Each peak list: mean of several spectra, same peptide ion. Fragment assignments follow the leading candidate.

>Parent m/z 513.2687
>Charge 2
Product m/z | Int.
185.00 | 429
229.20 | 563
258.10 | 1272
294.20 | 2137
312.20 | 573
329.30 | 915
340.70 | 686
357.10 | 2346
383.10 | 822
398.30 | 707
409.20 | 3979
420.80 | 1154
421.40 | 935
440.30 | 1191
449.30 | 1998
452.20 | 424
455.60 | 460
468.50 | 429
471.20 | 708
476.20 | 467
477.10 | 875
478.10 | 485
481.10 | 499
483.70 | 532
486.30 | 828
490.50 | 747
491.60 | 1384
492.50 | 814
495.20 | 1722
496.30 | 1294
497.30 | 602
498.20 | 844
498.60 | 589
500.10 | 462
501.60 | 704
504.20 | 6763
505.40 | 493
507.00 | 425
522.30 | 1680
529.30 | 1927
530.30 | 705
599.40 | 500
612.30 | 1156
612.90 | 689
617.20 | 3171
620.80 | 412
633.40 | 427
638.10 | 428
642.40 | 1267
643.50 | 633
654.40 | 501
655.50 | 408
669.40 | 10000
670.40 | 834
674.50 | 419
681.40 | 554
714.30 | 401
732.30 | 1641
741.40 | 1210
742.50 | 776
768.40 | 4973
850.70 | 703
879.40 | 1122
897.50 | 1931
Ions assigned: 294.20: y2; 409.20: y3; 522.30: y4; 669.40: y5; 768.40: y6; 897.50: y7; 449.30: y7(2+); 258.10: b3; 357.10: b4; 617.20: b6; 732.30: b7; 879.40: b8; 486.30: b5-18; 599.40: b6-18; 714.30: b7-18; 670.40: y5 13C
Putative IDs:
1. GAEVFLDFK	99%
PTMs: none | Intensity explained: 48% | Bond coverage: 7 of 8 | Stretches of unproven order: G1-A2

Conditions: Organism: Schizosaccharomyces pombe. Acquired with CID fragmentation. Fragment tolerance: 0.5 m/z.